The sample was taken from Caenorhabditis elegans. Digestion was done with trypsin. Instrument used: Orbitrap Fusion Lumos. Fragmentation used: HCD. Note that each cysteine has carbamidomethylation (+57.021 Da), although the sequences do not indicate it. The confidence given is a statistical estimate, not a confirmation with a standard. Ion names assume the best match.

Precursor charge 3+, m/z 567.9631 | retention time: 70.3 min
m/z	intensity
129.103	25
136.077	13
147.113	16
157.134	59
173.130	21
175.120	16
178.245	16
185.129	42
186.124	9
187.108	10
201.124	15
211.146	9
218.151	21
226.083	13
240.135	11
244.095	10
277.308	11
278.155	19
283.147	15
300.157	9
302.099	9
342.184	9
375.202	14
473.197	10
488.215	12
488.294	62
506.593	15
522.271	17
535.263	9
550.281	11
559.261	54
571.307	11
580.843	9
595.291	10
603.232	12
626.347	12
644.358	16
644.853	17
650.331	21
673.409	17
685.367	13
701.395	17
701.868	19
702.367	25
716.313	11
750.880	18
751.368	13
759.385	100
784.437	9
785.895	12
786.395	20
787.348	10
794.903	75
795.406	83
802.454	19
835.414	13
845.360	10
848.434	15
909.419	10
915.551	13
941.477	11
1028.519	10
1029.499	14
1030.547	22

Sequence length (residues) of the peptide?
15 residues.

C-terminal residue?
Lysine (K)

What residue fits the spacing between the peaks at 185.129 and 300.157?
The residue mass of asparagine (N) with deamidation is 115.027, which matches the gap of 115.028.

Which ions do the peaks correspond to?
129.103 (y_1-18), 147.113 (y_1), 157.134 (a_2), 185.129 (b_2), 186.124 (int(GK)), 211.146 (int(PL)), 278.155 (y_2), 300.157 (b_3), 302.099 (int(AN(deam)D)), 342.184 (int(PLM)), 488.294 (y_4), 506.593 (y_13^3), 644.358 (y_11^2), 673.409 (y_6), 701.868 (y_12^2), 702.367 (y_12^2 iso1), 750.880 (y_13-17^2), 759.385 (y_13^2), 784.437 (y_7-18), 785.895 (y_14-18^2), 786.395 (y_14-17^2), 787.348 (b_7), 794.903 (y_14^2), 795.406 (y_14^2 iso1), 802.454 (y_7)

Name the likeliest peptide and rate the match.
LAN(deam)DEKDLEGKPLMK
Chance of being right: 99%